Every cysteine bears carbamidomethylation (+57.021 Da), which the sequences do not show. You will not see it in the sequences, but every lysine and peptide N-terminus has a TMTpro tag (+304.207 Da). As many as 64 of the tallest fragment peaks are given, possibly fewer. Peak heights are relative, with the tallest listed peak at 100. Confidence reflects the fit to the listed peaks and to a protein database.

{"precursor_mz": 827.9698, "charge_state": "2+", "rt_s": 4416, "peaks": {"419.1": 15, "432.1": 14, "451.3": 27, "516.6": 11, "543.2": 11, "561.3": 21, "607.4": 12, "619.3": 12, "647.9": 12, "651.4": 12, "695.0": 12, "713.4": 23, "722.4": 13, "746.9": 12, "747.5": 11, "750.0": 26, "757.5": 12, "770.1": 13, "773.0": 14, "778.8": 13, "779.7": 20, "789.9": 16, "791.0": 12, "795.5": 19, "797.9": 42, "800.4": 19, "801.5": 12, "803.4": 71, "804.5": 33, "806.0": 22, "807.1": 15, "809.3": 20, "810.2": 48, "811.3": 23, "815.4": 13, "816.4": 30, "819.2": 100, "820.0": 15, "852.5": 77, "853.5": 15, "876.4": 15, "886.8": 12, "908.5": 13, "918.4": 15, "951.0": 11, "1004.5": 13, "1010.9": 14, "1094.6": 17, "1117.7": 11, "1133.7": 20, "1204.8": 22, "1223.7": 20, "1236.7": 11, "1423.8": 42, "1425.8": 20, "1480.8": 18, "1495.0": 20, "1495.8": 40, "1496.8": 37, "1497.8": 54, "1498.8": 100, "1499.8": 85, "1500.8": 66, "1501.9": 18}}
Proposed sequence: NSLQEQEAK 0.90
Calculated mass: 1653.9183 Da
Error: +4.1 ppm
Cleavages seen: 6 of 8
Source protein: Ubiquitin carboxyl-terminal hydrolase 34 (USP34, Q70CQ2)
Position in protein: 3331-3339
Species: Homo sapiens
Observed mass: 1653.925 Da
What each peak is: {"451.3": "y1", "619.3": "b3 or y8++", "651.4": "y3", "747.5": "b4", "779.7": "y4", "819.2": "prec-H2O++", "908.5": "y5", "1004.5": "b6", "1133.7": "b7", "1204.8": "b8", "1236.7": "y8"}

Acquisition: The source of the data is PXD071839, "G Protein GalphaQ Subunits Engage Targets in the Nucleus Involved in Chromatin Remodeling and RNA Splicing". Biological source: Homo sapiens. The sample: strain: HEK293A; material: cells; extract: streptavidin pulldown of biotinylated proteins; multiplexed conditions: Galphaq(Q209L)-TurboID, Galphaq(wild type)-TurboID, TurboID-CaaX control. The digest was prepared with trypsin. MS/MS on Orbitrap Fusion, fragmentation by CID. MS2 resolution: low (0.5 m/z tolerance).